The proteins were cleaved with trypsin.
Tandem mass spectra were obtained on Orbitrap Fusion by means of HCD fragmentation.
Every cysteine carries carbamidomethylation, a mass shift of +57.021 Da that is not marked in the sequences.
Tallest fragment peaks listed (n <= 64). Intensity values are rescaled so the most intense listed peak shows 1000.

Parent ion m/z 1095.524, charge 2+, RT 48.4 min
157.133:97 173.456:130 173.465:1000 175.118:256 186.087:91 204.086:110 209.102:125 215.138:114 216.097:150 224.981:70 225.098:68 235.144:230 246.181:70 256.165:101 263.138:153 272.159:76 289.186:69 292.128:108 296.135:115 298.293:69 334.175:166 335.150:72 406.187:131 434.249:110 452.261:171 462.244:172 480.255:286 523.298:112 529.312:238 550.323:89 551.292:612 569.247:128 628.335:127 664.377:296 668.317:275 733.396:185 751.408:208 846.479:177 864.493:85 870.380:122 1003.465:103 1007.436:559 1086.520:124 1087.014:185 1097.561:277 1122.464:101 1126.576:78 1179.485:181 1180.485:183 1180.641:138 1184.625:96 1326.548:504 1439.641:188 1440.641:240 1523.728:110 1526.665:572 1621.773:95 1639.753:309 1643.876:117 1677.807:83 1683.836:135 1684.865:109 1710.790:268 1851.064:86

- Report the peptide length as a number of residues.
  20 residues in total.

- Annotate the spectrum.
  m/z 175.118: y1 +R
m/z 335.150: y2 +C
m/z 406.187: y3 +A
m/z 569.247: y4 +Y
m/z 668.317: y5 +V
m/z 870.380: y7 +SD
m/z 1007.436: y8 +H
m/z 1122.464: y9 +D
m/z 1179.485: y10 +G
m/z 1326.548: y11 +F
m/z 1439.641: y12 +I
m/z 1526.665: y13 +S
m/z 1639.753: y14 +L
m/z 1710.790: y15 +A
m/z 1003.465: y18^2 +ASH
m/z 256.165: b3 +AIA
m/z 480.255: b5 +SH
m/z 551.292: b6 +A
m/z 664.377: b7 +L
m/z 751.408: b8 +S
m/z 864.493: b9 +I
m/z 462.244: b5-H2O
m/z 733.396: b8-H2O
m/z 846.479: b9-H2O
m/z 157.133: a2
m/z 452.261: a5
m/z 523.298: a6
m/z 1086.520: prec-H2O^2
m/z 1087.014: prec-NH3^2
m/z 209.102: internal-HA
m/z 225.098: internal-SH
m/z 235.144: internal-VY-CO
m/z 263.138: internal-VY
m/z 272.159: internal-IAS
m/z 296.135: internal-ASH
m/z 334.175: internal-VYA
m/z 1180.485: y10+i
m/z 1440.641: y12+i

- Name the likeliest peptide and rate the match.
  AIASHALSIFGDHSDVYACR (99%)

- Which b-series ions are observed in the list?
  b3, b5, b6, b7, b8 and b9.

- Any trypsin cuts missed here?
  Zero.